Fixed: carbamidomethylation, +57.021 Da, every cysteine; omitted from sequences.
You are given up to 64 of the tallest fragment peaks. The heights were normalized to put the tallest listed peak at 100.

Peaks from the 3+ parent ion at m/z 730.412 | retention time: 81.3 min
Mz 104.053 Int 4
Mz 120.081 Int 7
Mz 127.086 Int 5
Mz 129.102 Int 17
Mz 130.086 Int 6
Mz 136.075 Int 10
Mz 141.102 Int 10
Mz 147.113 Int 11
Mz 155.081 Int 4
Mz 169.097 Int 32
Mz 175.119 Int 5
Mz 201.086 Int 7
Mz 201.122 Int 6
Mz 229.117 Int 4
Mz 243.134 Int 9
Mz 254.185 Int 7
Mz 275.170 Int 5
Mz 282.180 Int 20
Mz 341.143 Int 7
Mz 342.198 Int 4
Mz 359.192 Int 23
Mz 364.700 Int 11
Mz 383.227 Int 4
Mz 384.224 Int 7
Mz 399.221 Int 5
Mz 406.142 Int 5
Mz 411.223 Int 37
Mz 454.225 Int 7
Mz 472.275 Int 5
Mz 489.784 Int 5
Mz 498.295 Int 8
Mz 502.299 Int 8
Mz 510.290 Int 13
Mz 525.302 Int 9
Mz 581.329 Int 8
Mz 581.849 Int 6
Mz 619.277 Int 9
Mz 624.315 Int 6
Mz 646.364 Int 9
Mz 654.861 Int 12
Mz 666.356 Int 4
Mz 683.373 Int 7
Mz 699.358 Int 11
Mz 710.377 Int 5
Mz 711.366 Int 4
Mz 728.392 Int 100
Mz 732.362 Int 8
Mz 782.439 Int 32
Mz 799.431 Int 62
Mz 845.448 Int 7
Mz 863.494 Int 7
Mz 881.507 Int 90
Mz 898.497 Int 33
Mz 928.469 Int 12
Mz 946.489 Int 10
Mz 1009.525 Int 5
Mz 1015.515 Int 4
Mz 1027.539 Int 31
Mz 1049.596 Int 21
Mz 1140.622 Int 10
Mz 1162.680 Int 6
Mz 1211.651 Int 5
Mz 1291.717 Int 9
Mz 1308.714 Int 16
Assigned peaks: [(147.113, "y1+"), (275.170, "y2+"), (502.299, "y4+"), (728.392, "y6+"), (364.700, "y6++"), (799.431, "y7+"), (898.497, "y8+"), (1027.539, "y9+"), (1140.622, "y10+"), (1211.651, "y11+"), (1308.714, "y12+"), (654.861, "y12++"), (155.081, "b2+"), (384.224, "b4+"), (683.373, "b7+"), (782.439, "b8+"), (881.507, "b9+"), (489.784, "b10++"), (1049.596, "b11+"), (525.302, "b11++"), (1162.680, "b12+"), (581.849, "b12++"), (1291.717, "b13+"), (646.364, "b13++"), (129.102, "y1-H2O+"), (130.086, "y1-NH3+"), (710.377, "y6-H2O+"), (711.366, "y6-NH3+"), (1009.525, "y9-H2O+"), (863.494, "b9-H2O+"), (127.086, "a2+"), (141.102, "int PA-CO"), (169.097, "int PA"), (201.122, "int TV"), (229.117, "int EV"), (243.134, "int IE"), (282.180, "int PAI"), (341.143, "int PEN"), (399.221, "int PTTV"), (411.223, "int PAIE"), (454.225, "int PENI"), (498.295, "int PTTVV"), (510.290, "int PAIEV"), (581.329, "int PAIEVA")]
Likeliest peptide: GPTKPTTVVPAIEVAPENIQK
Posterior probability: 99%
Other candidates: none
Mods: none | Theoretical neutral mass: 2188.2103 Da | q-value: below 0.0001 | Protein's organism: Rhizobium johnstonii | Order not shown by the fragments: G1-P2, T3-K4, P5-T7, P16-E17, N18-I19
Further peaks fit a co-eluting peptide: AEEALTLLGNSGER, 2+, precursor 730.38. Ions: y1+ 175.119, b2+ 201.086, y6+ 619.277, y7+ 732.362, y8+ 845.448, y9+ 946.489

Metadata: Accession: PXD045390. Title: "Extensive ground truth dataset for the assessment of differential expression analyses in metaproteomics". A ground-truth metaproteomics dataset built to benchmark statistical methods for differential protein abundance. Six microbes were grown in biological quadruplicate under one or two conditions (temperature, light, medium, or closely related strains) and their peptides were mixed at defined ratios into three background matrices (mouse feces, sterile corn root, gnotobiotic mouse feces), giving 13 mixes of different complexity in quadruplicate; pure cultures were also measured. Enzymatic digestion was performed using trypsin. Fragment spectra were generated by HCD and measured on Orbitrap Exploris 480.